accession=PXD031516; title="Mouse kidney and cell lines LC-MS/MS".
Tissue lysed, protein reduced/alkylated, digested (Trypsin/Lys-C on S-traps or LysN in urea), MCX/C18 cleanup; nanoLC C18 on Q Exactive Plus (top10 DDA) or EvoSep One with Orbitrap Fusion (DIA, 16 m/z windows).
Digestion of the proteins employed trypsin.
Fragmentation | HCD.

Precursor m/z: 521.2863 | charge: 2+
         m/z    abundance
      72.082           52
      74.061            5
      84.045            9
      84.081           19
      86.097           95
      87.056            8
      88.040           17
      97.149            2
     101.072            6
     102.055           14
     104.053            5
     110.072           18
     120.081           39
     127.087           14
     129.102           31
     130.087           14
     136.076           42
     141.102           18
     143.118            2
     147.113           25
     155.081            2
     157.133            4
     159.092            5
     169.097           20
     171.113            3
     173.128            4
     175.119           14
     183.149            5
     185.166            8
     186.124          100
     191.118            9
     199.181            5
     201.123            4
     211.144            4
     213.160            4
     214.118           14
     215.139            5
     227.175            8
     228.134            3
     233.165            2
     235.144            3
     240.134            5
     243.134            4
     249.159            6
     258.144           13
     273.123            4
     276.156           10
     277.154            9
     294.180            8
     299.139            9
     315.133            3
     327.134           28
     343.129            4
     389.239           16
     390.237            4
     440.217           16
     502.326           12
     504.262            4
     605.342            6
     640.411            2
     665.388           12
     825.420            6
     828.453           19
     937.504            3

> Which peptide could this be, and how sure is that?
NVYYLLEK (prob. 0.99)

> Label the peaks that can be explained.
imm(V) = 72.082, imm(E-H2O) = 84.045, imm(K-NH3) = 84.081, imm(L/I) = 86.097, a1 = 87.056, imm(E) = 102.055, y1-H2O = 129.102, y1-NH3 = 130.087, imm(Y) = 136.076, y1 = 147.113, a2 = 186.124, internal-LL-CO = 199.181, b2 = 214.118, internal-LE-CO = 215.139, internal-LL = 227.175, internal-LE = 243.134, internal-YL-CO = 249.159, y2-H2O = 258.144, y2 = 276.156, internal-YL = 277.154, internal-YY-CO = 299.139, internal-YY = 327.134, y3 = 389.239, internal-YLL = 390.237, internal-YYL = 440.217, y4 = 502.326, y5 = 665.388, y6 = 828.453

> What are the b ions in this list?
b2.

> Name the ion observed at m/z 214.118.
m/z 214.118 = b2; the first 2 residues (NV), charge 1+.

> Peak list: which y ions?
y1, y2, y3, y4, y5 and y6.

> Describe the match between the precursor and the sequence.
+3.6 ppm, based on a calculated m/z of 521.2844.